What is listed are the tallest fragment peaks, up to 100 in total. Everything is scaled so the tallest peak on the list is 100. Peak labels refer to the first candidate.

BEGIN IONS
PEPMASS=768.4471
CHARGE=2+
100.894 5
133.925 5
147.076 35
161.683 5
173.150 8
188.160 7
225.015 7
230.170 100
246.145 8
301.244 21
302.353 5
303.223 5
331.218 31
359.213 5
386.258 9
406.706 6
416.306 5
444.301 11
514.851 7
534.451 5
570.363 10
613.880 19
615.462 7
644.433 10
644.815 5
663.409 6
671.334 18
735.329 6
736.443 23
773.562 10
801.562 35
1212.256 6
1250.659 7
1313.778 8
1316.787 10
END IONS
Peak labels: y1 +Q (147.076), y2 +V (246.145), y7 (735.329), b1 +(tmt)-T (331.218), b2 +L (444.301), b3 +K(tmt) (801.562), y7-CH4SO (671.334), a1 (303.223), a2 (416.306), a3 (773.562), parent-CH4SO++ (736.443), intact tag (230.170)
Matches:
  (tmt)-TLK(tmt)PGTM(ox)SVQ	more likely than not
  (tmt)-TLK(tmt)P(ox)GTMSVQ	less likely
Same sequence; the site is what is uncertain.
Neutral mass: 1534.880 Da

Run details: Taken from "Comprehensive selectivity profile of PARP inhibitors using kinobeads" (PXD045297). Sample species: Homo sapiens. Lysate mix (HEK293, K-562, placenta, HepG2) incubated with kinobeads and inhibitor dose series (30 uM start, 5-fold dilution); TMT labelled, no offline fractionation, Orbitrap LC-MS/MS. Recorded for this sample: material: lysate mix of HEK293, K-562, HepG2 cells and placenta; method: kinobeads pull-down, TMT labelled. Protein cleavage by trypsin.